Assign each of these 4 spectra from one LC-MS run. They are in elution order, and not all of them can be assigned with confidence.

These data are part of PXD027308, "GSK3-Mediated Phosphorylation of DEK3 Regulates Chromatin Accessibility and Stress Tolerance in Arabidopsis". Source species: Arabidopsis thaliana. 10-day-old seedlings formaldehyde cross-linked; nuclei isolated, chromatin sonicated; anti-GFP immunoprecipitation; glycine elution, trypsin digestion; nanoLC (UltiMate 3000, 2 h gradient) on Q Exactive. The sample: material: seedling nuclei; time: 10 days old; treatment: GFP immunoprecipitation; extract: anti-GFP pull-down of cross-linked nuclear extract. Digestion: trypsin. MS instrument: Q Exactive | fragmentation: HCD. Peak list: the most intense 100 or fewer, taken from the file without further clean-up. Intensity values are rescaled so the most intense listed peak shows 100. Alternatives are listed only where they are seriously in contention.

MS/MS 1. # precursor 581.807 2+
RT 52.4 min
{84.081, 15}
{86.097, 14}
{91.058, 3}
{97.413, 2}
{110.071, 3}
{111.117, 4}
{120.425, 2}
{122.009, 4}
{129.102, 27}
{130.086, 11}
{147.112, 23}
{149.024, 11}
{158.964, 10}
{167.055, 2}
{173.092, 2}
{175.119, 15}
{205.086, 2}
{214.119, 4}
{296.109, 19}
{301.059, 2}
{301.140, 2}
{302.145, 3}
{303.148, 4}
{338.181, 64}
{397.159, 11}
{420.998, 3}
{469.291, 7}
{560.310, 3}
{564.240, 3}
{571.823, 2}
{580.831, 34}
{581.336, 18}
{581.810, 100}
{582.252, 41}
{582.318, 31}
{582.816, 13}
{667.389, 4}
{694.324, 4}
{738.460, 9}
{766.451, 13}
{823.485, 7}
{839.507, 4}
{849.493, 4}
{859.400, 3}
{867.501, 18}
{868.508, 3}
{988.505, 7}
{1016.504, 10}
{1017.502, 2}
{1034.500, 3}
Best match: GGVVRPTVTC[+45.9877]K
Match confidence: probable
Assignments: imm. K-NH3 (84.081), y1-H2O (129.102), y1-NH3 (130.086), y1 (147.112), b3 (214.119), y2 (296.109), y3 (397.159), b5 (469.291), parent^2 (581.810), parent^2 isotope (582.318), parent^2 2nd isotope (582.816), b7 (667.389), y6 (694.324), a8 (738.460), b8 (766.451), a9 (839.507), b9-H2O (849.493), b9 (867.501), b9 isotope (868.508), a10 (988.505), b10 (1016.504), b10 isotope (1017.502)

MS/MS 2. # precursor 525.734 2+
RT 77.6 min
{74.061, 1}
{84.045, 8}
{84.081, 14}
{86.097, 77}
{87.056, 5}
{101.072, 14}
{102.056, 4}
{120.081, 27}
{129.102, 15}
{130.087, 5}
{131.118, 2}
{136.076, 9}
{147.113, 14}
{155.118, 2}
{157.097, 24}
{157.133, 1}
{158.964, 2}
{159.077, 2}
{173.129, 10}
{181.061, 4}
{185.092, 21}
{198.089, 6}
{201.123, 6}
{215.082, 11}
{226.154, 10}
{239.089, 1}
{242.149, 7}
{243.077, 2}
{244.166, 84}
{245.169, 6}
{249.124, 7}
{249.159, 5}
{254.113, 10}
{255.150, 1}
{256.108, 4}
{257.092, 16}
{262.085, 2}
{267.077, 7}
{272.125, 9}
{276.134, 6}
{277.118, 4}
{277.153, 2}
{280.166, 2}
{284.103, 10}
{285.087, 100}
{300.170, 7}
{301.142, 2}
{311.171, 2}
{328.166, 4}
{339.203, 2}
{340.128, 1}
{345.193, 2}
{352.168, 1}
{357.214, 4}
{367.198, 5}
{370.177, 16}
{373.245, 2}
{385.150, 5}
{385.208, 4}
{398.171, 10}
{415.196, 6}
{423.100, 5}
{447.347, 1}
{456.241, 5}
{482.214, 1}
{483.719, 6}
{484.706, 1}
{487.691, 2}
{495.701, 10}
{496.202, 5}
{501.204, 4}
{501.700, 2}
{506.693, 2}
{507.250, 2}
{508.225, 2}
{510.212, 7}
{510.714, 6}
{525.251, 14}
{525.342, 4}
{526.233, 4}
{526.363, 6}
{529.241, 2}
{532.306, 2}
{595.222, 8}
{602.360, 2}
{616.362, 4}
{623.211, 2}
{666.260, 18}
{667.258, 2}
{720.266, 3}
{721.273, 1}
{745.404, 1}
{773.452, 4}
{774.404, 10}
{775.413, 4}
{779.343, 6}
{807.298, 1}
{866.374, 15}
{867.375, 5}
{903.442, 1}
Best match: SPSLASC[+45.9877]DPK
Match confidence: probable
Assignments: imm. K-NH3 (84.081), imm. L/I (86.097), y1-H2O (129.102), y1-NH3 (130.087), y1 (147.113), a2 (157.097), b2 (185.092), y2-H2O (226.154), y2 (244.166), y2 isotope (245.169), b3-H2O (254.113), b3 (272.125), a4 (357.214), b4-H2O (367.198), b4 (385.208), ASC[+45.9877]D internal (423.100), b5 (456.241), y9^2 (482.214), y5 (595.222), y6 (666.260), y6 isotope (667.258), y7 (779.343), b8 (807.298), y8 (866.374), y8 isotope (867.375)

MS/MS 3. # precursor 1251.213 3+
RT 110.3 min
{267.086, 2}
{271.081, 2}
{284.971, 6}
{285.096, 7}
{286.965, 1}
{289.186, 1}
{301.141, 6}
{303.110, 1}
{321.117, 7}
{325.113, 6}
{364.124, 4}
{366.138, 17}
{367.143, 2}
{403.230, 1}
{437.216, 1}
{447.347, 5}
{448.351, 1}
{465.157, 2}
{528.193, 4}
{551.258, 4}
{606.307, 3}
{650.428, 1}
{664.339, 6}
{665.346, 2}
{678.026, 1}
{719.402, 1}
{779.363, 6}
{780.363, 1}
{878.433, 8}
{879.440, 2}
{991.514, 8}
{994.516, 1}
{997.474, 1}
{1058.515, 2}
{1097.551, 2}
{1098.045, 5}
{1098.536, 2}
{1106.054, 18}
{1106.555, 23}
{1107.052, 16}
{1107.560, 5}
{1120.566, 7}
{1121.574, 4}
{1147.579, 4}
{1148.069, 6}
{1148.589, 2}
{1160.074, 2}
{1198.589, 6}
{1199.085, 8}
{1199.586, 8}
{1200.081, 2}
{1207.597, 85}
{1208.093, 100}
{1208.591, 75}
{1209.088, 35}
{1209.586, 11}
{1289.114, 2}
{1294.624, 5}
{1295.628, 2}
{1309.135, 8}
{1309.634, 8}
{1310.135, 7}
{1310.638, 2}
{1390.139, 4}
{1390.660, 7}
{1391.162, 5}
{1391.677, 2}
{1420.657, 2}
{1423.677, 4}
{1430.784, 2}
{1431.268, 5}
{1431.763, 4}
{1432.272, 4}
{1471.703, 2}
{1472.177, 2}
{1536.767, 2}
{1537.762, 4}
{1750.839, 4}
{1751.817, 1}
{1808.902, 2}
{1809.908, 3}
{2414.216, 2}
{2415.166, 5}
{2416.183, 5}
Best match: not identified

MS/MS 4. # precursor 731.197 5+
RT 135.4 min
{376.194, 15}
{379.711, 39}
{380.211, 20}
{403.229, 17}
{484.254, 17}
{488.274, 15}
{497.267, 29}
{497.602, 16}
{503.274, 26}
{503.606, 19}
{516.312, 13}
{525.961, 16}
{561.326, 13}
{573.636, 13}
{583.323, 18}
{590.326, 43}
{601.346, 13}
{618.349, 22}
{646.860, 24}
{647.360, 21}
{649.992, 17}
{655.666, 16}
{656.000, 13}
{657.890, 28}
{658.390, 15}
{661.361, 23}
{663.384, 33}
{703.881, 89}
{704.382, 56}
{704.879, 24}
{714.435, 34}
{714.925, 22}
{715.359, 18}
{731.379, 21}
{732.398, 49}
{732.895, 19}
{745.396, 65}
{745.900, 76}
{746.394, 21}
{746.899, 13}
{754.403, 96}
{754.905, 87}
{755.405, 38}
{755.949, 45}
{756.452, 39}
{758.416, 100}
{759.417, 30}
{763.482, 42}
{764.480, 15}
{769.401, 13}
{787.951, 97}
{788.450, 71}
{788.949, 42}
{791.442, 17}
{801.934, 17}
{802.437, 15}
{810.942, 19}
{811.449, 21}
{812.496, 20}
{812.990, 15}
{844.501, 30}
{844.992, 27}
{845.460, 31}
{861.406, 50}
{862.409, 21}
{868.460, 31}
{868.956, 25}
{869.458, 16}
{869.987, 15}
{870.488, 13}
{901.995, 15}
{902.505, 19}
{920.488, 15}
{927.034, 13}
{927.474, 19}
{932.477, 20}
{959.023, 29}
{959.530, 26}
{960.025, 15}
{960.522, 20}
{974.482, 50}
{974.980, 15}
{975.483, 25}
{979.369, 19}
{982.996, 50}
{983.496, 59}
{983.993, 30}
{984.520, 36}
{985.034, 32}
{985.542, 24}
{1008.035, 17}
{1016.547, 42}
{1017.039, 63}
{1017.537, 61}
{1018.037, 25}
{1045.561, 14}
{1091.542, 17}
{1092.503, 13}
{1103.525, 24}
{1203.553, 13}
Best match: unidentified